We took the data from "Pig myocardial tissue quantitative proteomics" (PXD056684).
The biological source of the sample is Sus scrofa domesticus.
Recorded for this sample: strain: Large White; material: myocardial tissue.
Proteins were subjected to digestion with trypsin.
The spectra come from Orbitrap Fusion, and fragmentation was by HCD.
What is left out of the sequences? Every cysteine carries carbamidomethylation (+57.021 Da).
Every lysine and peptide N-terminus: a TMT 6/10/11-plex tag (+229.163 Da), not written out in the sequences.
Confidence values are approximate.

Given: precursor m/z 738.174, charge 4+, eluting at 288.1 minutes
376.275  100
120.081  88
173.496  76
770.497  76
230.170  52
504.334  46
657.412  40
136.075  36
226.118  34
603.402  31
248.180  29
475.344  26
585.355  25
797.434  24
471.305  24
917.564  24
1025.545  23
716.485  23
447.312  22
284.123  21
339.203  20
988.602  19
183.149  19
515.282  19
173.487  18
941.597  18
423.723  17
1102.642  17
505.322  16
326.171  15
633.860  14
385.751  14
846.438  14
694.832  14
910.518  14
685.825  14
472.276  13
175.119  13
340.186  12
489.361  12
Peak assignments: 230.170 whole tag, 326.171 int(PDL), 339.203 int(LPQ), 376.275 y1, 504.334 y2, 585.355 b3, 603.402 y3, 716.485 y4, 797.434 b5, 910.518 b6, 941.597 y6, 1025.545 b7
Assignment: LQNPDLDSEM[Oxidation]LLALPLPQLVQK
Est. probability: 0.90
PTMs: oxidation on M10; Chemical formula: C127[13C]8H227N29[15N]2O39S; Calculated mass: 2948.6662 Da; Backbone bonds with an ion: 9 of 21; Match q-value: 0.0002; Order not shown by the fragments: L1-N3, P4-D5, S8-L16, P17-Q18